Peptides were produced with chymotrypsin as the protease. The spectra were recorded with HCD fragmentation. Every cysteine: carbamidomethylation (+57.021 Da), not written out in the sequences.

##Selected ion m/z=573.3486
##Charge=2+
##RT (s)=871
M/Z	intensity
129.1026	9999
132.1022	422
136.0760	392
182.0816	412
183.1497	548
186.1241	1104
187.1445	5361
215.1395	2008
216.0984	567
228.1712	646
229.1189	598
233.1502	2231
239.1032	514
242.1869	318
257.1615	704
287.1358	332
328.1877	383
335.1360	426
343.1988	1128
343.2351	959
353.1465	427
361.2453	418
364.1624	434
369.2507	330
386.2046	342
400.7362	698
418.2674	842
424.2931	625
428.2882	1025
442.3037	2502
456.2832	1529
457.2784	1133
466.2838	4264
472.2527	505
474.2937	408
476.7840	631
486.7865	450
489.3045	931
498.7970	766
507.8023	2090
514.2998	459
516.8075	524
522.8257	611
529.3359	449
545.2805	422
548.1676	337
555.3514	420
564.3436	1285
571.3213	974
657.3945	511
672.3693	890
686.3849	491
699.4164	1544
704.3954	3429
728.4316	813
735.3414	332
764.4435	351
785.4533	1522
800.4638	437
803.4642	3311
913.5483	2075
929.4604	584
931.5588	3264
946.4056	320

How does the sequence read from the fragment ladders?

The uncharged mass of the precursor at m/z 573.3486 (2+) is 1144.683 Da.

y ladder as read from the C-terminus, with water plus a proton (19.018) as the base:
y1 132.1022: +113.0844 = L/I
y2 233.1502: +101.0480 = T
y3 361.2453: +128.0951 = K
y4 418.2674: +57.0221 = G
y5 489.3045: +71.0371 = A
y7 704.3954: +215.0909 = a gap that could be N + T, or Q + S
y8 803.4642: +99.0688 = V
y9 931.5588: +128.0946 = K
Spacing between the final y ion and MH+: 214.13 = a gap that could be L/I + T

b series, read from the N-terminus, starting from a proton (1.007):
b2 215.1395: +214.1322 = a gap that could be L/I + T
b3 343.2351: +128.0956 = K
b4 442.3037: +99.0686 = V
b5 529.3359: +87.0322 = S
b6 657.3945: +128.0586 = Q
b7 728.4316: +71.0371 = A
b8 785.4533: +57.0217 = G
b9 913.5483: +128.0950 = K
Subtracting water and the last b ion from MH+: 214.13 = a gap that could be L/I + T

So far the sequence reads [214.1322 Da]KVSQAGKTL, with masses in place of the unread parts. Leu and Ile weigh the same, so both are written L.

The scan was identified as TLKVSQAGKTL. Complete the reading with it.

TL accounts for the 214.1322 gap (calc. 214.132).
Peptide mass: 1144.682 Da (calculated).

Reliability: 99%
Labelled peaks:
- 132.1022: y1
- 233.1502: y2
- 361.2453: y3
- 418.2674: y4
- 489.3045: y5
- 704.3954: y7
- 803.4642: y8
- 931.5588: y9
- 466.2838: y9++
- 522.8257: y10++
- 215.1395: b2
- 343.2351: b3
- 442.3037: b4
- 529.3359: b5
- 657.3945: b6
- 728.4316: b7
- 785.4533: b8
- 913.5483: b9
- 457.2784: b9++
- 507.8023: b10++
- 686.3849: y7-H2O
- 424.2931: b4-H2O
- 498.7970: b10-H2O++
- 187.1445: a2
- 564.3436: prec-H2O++
- 186.1241: int. GK
- 216.0984: int. SQ
- 228.1712: int. KV
- 242.1869: int. LK
- 257.1615: int. AGK
- 287.1358: int. SQA
- 386.2046: int. VSQA
- 428.2882: int. LKVS